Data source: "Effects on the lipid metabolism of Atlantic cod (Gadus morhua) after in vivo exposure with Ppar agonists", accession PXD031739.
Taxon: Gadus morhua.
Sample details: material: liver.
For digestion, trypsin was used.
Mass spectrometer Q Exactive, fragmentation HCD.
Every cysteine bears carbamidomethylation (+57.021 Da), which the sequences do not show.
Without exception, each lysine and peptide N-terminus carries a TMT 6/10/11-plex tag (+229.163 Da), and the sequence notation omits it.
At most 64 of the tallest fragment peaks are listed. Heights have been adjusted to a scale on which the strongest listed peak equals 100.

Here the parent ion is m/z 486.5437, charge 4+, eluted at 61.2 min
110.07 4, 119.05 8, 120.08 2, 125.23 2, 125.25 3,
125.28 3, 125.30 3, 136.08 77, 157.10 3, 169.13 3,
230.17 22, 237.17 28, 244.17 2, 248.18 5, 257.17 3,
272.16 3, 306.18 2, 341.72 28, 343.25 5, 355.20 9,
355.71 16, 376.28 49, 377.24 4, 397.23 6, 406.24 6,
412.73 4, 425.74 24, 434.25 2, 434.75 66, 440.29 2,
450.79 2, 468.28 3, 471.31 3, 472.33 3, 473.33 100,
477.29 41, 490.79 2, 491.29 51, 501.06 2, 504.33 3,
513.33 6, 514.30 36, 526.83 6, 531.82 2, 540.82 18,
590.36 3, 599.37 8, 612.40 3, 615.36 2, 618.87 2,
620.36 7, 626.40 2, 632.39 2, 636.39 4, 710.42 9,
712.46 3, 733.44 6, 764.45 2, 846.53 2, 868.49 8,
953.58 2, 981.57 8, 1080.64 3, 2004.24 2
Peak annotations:
  376.28 y1
  473.33 y2
  237.17 y2 2+
  636.39 y3
  764.45 y5
  377.24 b1
  514.30 b2
  306.18 b3 2+
  710.42 b4
  355.71 b4 2+
  406.24 b5 2+
  868.49 b6
  434.75 b6 2+
  981.57 b7
  491.29 b7 2+
  1080.64 b8
  540.82 b8 2+
  590.36 b9 2+
  618.87 b10 2+
  397.23 b5-H2O 2+
  425.74 b6-H2O 2+
  531.82 b8-H2O 2+
  953.58 a7
  157.10 internal-VG
  272.16 internal-TGL
  355.20 internal-PVTG
  468.28 internal-PVTGL
  110.07 imm H
  120.08 imm F
  136.08 imm Y
  230.17 cleaved tag
Candidates, best first:
#1 FHPVTGLVVGAYPK: 99%
Modifications: only the fixed ones
Chemical formula: C88[13C]8H149N19[15N]2O21
Explained intensity: 76%
Cleavages seen: 13 of 13
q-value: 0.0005
Protein match: Hemopexin (LOC115542094, A0A8C5ABJ4)
Position in protein: 201-214